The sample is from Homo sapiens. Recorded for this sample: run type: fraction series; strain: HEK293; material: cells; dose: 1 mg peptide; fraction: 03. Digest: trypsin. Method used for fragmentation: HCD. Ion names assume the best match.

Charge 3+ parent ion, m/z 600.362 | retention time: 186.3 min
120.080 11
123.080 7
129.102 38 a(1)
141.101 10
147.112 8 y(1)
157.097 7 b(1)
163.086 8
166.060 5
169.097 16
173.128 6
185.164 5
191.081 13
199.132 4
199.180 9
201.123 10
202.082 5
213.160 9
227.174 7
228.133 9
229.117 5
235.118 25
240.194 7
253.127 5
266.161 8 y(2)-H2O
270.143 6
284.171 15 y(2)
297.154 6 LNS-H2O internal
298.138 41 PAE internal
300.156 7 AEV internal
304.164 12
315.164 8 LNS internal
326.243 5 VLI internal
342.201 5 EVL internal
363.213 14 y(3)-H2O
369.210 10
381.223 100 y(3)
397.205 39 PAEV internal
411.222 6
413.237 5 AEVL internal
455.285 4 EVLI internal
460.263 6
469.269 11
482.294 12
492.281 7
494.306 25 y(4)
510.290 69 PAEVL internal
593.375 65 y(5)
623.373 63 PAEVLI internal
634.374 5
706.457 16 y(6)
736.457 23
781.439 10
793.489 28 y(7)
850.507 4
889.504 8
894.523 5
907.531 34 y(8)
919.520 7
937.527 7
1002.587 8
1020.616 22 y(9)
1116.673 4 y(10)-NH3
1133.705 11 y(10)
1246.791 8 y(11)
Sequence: [+43.0058]-IPAEVLILNSIVLPHK [99%]
PTMs: carbamylation on the N-terminus; Calculated mass: 1798.0717 Da; Bonds covered: 12 of 15; Protein: Mannose-1-phosphate guanylyltransferase regulatory subunit alpha (GMPPA, Q96IJ6); Protein positions: 393-408; Species: Homo sapiens; Precursor neutral mass: 1798.064 Da; Residues whose order the peaks leave open: P2-V5